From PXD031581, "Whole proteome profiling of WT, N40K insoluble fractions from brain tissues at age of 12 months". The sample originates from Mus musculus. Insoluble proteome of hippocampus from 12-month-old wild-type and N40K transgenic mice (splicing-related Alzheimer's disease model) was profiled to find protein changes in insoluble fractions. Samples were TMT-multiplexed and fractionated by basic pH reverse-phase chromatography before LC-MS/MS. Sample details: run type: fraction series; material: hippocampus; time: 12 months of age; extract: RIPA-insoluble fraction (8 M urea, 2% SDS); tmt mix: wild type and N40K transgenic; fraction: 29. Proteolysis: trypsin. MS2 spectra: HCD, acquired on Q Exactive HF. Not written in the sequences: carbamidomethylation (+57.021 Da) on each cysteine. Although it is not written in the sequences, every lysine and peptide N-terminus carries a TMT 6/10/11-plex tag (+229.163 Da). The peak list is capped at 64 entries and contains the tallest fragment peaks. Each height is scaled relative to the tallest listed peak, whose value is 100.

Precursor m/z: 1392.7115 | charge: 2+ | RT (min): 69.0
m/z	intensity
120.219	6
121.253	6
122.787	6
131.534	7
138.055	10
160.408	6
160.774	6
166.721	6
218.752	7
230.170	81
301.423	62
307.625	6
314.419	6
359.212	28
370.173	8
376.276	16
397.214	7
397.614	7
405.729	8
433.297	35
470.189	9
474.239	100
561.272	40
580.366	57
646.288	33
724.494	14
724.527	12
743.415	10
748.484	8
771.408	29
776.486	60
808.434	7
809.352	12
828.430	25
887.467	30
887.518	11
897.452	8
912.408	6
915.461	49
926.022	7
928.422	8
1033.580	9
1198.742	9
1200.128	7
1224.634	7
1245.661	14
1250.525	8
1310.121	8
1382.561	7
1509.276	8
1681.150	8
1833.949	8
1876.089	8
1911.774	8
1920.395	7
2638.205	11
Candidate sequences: {"EDSPLGSPGSQPGTPDEQPVFGK": "secure, 99%"}
Elemental formula: C116[13C]8H192N28[15N]2O42; Mass error: +2.3 ppm; Matched intensity: 63%; Cleavages seen: 12 of 22; Protein match: Ermin (Ermn, Q5EBJ4); Protein positions: 221-243; Organism: Mus musculus; Residues the ladder does not order: P4-L5, P8-T14, P15-D16, E17-Q18, P19-V20
Annotated peaks:
y1 376.276
y2 433.297
y3 580.366
y5 776.486
y7 1033.580
y9 1245.661
b1 359.212
b2 474.239
b3 561.272
b5 771.408
b6 828.430
b7 915.461
y6-NH3 887.518
b7-H2O 897.452
a5 743.415
a7 887.467
internal PGSQ 370.173
internal PDEQ 470.189
intact tag 230.170